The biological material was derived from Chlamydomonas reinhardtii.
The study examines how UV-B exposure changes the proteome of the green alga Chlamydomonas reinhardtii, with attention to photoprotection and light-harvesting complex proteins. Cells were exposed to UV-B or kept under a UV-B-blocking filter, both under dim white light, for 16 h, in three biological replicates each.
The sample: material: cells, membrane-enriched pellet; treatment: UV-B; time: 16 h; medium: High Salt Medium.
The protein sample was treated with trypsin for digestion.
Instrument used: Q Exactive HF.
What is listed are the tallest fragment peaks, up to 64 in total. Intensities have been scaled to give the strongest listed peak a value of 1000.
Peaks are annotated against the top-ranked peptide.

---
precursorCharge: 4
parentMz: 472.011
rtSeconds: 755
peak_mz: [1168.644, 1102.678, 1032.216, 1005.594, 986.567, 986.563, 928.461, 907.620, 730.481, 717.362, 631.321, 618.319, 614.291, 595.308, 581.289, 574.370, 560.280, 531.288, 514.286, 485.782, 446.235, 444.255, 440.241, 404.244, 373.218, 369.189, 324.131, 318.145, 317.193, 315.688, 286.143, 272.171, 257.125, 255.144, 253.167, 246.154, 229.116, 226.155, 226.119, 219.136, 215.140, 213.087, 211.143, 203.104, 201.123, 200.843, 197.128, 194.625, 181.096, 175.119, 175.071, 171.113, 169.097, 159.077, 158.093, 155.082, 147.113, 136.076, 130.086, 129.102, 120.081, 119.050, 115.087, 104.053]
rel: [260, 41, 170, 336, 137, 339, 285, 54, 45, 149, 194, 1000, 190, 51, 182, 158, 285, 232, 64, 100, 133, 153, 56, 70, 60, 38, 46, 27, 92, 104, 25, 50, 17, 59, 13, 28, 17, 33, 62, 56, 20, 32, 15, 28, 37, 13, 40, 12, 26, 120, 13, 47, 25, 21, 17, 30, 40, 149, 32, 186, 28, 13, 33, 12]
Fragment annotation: 175.119 [y1], 272.171 [y2], 373.218 [y3], 444.255 [y4], 531.288 [y5], 618.319 [y6], 1168.644 [b11], 158.093 [y1-NH3], 255.144 [y2-NH3], 318.145 [PGY internal], 136.076 [imm(Y)]
Candidate: ARKPVTPTPGYVSSATPR
Reliability: 90%
Theoretical neutral mass: 1884.0217 Da
Explained intensity: 33%
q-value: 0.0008
Observed mass: 1884.015 Da